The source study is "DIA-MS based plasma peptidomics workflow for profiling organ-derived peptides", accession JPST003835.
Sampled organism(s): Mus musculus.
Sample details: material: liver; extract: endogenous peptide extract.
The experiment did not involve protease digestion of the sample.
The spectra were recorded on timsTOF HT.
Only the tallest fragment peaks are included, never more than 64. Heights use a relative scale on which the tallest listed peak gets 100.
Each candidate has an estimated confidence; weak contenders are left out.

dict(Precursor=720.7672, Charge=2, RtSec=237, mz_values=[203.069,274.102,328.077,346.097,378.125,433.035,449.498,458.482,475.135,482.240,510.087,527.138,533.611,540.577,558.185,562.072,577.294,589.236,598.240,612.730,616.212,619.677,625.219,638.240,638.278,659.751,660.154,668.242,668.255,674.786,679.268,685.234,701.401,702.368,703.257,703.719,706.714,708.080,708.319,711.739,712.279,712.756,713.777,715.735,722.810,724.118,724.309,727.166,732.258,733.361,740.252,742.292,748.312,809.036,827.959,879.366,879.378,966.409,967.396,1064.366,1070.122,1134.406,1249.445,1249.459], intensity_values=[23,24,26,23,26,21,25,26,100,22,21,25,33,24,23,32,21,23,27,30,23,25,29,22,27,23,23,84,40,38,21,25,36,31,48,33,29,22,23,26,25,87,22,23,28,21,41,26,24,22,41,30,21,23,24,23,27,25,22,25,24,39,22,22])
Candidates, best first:
1. DDDESDEKEANSS 90%
Error: +1.8 ppm; Bonds covered: 4 of 12; From protein: NFU1 iron-sulfur cluster scaffold homolog, mitochondrial (Nfu1, Q9QZ23); Neutral mass: 1439.520 Da
Annotation:
- 203.07: a2
- 328.08: b3-H2O
- 475.14: b4
- 616.21: b11-NH3(2+)
- 668.24: b12(2+)
- 879.37: y8
- 966.41: y9
- 1134.41: b10